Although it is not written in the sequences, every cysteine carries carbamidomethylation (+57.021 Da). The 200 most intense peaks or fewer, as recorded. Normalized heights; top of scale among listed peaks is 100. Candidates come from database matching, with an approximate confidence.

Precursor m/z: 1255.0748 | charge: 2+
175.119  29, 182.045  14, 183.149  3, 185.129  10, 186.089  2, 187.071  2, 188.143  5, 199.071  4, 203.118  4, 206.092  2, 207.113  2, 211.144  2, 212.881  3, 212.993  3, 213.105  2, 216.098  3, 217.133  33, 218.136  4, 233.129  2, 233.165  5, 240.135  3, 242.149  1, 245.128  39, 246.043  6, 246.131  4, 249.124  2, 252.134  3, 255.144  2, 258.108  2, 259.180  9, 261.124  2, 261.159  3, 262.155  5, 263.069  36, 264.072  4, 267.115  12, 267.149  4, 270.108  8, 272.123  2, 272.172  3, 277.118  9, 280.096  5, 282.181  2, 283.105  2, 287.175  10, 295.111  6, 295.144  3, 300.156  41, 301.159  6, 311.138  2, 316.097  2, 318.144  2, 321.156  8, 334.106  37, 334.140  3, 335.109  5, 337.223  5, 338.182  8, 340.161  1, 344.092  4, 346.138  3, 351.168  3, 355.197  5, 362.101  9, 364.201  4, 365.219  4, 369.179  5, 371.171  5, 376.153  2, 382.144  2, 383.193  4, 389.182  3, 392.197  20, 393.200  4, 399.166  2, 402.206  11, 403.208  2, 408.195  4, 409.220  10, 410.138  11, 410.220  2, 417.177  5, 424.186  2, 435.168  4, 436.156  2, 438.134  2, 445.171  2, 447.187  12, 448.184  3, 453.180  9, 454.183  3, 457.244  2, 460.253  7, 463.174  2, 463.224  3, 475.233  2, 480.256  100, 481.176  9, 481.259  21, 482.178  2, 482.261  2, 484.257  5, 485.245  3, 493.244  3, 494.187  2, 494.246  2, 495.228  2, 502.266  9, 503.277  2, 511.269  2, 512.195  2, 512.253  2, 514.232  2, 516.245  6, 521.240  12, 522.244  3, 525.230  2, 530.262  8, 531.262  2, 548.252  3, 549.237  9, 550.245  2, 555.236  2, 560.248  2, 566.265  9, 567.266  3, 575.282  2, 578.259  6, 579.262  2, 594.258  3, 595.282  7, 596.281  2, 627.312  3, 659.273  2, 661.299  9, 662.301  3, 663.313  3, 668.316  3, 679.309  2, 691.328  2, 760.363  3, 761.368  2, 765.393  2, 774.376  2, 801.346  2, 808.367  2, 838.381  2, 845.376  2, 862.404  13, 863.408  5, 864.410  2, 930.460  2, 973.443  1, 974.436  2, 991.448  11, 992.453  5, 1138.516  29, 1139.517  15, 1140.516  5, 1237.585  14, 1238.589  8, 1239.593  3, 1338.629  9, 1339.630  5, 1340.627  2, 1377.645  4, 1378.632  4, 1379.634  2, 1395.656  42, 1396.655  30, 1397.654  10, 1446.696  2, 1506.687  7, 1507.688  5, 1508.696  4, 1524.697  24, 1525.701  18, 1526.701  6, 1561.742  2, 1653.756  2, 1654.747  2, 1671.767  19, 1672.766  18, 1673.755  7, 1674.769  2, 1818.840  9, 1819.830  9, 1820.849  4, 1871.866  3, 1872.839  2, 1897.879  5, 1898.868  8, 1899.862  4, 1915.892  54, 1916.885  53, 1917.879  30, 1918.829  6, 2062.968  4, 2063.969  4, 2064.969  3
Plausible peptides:
1) IADM(+15.99)FPFFEGTVFEN(-17.03)GIDAAYR 0.70
2) none of these 0.30
Precursor neutral mass: 2508.135 Da
Peak assignments: y1 (175.12); y2 (338.18); y3 (409.22); y4 (480.26); y5 (595.28); y7 (765.39); y8 (862.40); y9 (991.45); y10 (1138.52); y11 (1237.59); y12 (1338.63); y13 (1395.66); y14 (1524.70); y15 (1671.77); y16 (1818.84); y17 (1915.89); y18 (2062.97); b2 (185.13); b3 (300.16); b4 (447.19); b5 (594.26); b7 (838.38); y2-17 (321.16); y3-17 (392.20); y5-17 (578.26); y8-17 (845.38); y9-18 (973.44); y13-18 (1377.65); y13-17 (1378.63); y14-18 (1506.69); y15-18 (1653.76); y15-17 (1654.75); y17-18 (1897.88); y17-17 (1898.87); b4-64 (383.19); b5-64 (530.26); b6-64 (627.31); a5 (566.27); AD internal (187.07); FP-28 internal (217.13); FP internal (245.13); FE-28 internal (249.12); DAA internal (258.11); DM(+15.99) internal (263.07); M(+15.99)F-28 internal (267.12); FF-28 internal (267.15); FE internal (277.12); M(+15.99)F internal (295.11); FF internal (295.14); ADM(+15.99) internal (334.11); FEG internal (334.14); DM(+15.99)F internal (410.14); FFE internal (424.19); ADM(+15.99)F internal (481.18); PFFE internal (521.24); PFFEGT internal (679.31); FP-28 internal isotope (218.14); FP internal isotope (246.13); DM(+15.99) internal isotope (264.07); b3 isotope (301.16); ADM(+15.99) internal isotope (335.11); y3-17 isotope (393.20); y3 isotope (410.22); y4 isotope (481.26); ADM(+15.99)F internal isotope (482.18); y4 2nd isotope (482.26); PFFE internal isotope (522.24); b5-64 isotope (531.26); a5 isotope (567.27); y5-17 isotope (579.26); y5 isotope (596.28); y8 isotope (863.41); y8 2nd isotope (864.41); y9 isotope (992.45); y10 isotope (1139.52); y10 2nd isotope (1140.52); y11 isotope (1238.59); y11 2nd isotope (1239.59); y12 isotope (1339.63); y12 2nd isotope (1340.63); y13-17 isotope (1379.63); y13 isotope (1396.66); y13 2nd isotope (1397.65); y14-18 isotope (1507.69); y14-18 2nd isotope (1508.70); y14 isotope (1525.70); y14 2nd isotope (1526.70); y15 isotope (1672.77); y16 isotope (1819.83); y16 2nd isotope (1820.85); y17-17 isotope (1899.86); y17 isotope (1916.89); y17 2nd isotope (1917.88); y18 isotope (2063.97); y18 2nd isotope (2064.97)

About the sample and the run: Digestion was done with trypsin. Fragmented by HCD.